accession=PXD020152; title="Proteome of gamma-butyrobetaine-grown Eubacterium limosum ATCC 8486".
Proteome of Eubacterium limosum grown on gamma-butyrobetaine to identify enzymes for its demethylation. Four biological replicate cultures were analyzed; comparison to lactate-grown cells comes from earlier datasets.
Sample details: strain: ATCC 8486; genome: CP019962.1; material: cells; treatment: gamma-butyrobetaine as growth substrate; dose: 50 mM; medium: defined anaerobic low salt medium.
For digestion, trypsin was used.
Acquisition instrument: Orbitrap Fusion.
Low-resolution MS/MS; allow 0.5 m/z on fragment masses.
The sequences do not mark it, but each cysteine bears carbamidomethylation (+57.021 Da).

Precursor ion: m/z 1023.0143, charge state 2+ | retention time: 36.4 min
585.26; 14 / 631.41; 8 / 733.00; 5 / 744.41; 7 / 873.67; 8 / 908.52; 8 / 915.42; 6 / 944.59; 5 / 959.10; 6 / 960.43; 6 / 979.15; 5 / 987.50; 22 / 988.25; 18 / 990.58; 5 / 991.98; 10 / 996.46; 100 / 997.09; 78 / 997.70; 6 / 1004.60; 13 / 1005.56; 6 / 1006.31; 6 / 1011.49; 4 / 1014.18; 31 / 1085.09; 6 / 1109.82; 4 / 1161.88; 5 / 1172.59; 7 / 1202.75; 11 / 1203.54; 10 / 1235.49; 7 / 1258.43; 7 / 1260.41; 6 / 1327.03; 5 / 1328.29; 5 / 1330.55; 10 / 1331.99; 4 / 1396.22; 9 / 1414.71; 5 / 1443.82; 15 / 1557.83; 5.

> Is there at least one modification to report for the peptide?
No, there is none to report.

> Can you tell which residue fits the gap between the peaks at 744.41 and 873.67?
Gap: 129.26 | Match: glutamate (E) | Residue mass: 129.04

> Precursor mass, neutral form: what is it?
(m/z − 1.00728) × 2 = 2044.014 Da.

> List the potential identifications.
QTMQILQEEAELDEIVR
Assignment confidence: very strong

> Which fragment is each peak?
{"585.26": "b5-NH3", "631.41": "y5", "744.41": "y6", "873.67": "y7", "908.52": "y15++", "959.10": "y16++", "1014.18": "precursor-H2O++", "1172.59": "b10", "1202.75": "y10", "1330.55": "y11", "1414.71": "b12", "1443.82": "y12"}

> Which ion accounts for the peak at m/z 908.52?
Assignment for m/z 908.52: y15++, i.e. the last 15 residues (MQILQEEAELDEIVR), charge 2+.